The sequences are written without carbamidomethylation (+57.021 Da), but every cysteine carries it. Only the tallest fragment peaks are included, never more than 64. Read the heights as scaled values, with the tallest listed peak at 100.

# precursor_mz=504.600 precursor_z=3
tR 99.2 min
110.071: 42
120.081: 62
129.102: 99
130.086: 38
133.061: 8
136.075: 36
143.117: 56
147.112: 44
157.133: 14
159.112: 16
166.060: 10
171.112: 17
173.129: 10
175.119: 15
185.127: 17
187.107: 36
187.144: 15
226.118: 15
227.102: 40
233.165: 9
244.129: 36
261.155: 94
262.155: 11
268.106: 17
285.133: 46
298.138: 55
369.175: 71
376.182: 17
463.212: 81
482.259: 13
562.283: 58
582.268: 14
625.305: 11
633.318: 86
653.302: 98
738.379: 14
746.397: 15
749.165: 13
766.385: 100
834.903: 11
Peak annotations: {"766.39": "b7", "129.10": "y1-H2O", "653.30": "b6", "261.16": "y2", "633.32": "y6", "463.21": "y4", "369.18": "int(PEAA)", "120.08": "Imm-F", "562.28": "y5", "143.12": "int(AV-CO)", "298.14": "int(PEA)", "285.13": "b2", "147.11": "y1", "110.07": "Imm-H", "227.10": "int(PE)", "130.09": "y1-NH3", "244.13": "y2-NH3", "187.11": "int(VS)", "376.18": "y3", "185.13": "int(AI)", "171.11": "int(AV)", "159.11": "int(VS-CO)", "746.40": "y7", "157.13": "int(AI-CO)", "582.27": "b5", "482.26": "int(PEAAI)", "625.31": "a6"}
Sequences that fit:
* FHPEAAIIAVSDNK	99%
Mods: none
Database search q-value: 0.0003
Observed mass: 1510.778 Da
Order not fixed by the main ion series: F1-H2, P3-A5

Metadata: Shipboard incubation experiments with natural coastal Antarctic phytoplankton communities tested whether zinc, iron and vitamin B12 limit growth. Seawater was amended with iron, zinc, B12, combinations, or the iron chelator desferrioxamine B, and the biomass was analysed by metaproteomics to detect zinc and iron stress proteins. The digest was prepared with trypsin. The data come from Orbitrap Fusion.